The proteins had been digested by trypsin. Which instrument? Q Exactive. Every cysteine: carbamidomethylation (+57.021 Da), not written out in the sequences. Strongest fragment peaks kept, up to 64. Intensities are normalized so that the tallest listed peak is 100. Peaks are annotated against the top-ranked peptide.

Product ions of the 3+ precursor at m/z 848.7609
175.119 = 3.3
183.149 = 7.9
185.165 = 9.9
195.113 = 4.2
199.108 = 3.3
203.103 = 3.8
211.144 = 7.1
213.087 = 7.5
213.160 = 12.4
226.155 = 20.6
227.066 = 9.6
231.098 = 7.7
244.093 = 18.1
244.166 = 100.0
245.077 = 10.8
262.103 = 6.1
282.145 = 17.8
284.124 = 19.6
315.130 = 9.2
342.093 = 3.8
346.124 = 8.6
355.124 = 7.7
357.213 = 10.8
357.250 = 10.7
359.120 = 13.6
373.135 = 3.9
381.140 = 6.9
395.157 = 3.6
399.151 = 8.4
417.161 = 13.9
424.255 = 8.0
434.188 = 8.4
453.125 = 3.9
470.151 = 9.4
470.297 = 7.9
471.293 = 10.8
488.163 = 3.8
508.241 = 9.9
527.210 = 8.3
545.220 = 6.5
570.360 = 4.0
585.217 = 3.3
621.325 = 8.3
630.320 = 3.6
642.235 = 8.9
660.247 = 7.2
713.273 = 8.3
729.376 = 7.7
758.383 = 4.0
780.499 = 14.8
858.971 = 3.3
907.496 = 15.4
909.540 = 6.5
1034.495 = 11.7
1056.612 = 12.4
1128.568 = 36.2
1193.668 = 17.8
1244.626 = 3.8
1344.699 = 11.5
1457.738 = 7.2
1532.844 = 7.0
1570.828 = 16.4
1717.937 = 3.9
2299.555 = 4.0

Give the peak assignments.
- 244.166: y2
- 357.250: y3
- 471.293: y4
- 570.360: y5
- 780.499: y7
- 909.540: y8
- 1056.612: y9
- 1193.668: y10
- 1532.844: y13
- 858.971: y15^2
- 907.496: y16^2
- 417.161: b4
- 545.220: b5
- 660.247: b6
- 226.155: y2-18
- 284.124: b3-18
- 399.151: b4-18
- 527.210: b5-18
- 642.235: b6-18
- 713.273: b7-18
- 183.149: int PI-28
- 185.165: int IV-28
- 195.113: int PP
- 203.103: int TE-28
- 211.144: int PI
- 213.087: int TE-18
- 213.160: int IV
- 227.066: int ED-18
- 231.098: int TE
- 244.093: int DQ
- 245.077: int ED
- 282.145: int PPS
- 315.130: int QDA
- 346.124: int TED
- 355.124: int EDQ-18
- 359.120: int DQD
- 373.135: int EDQ
- 424.255: int PIVN
- 488.163: int EDQD
- 508.241: int PPSPE
- 621.325: int PPSPEI

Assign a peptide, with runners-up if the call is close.
ATEDQDAPPSPEIHFEPIVNLPK, almost certain, 99%

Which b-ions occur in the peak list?
b4, b5 and b6.

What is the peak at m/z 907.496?
The ion y16^2 accounts for m/z 907.496: the last 16 residues (PPSPEIHFEPIVNLPK), charge 2+.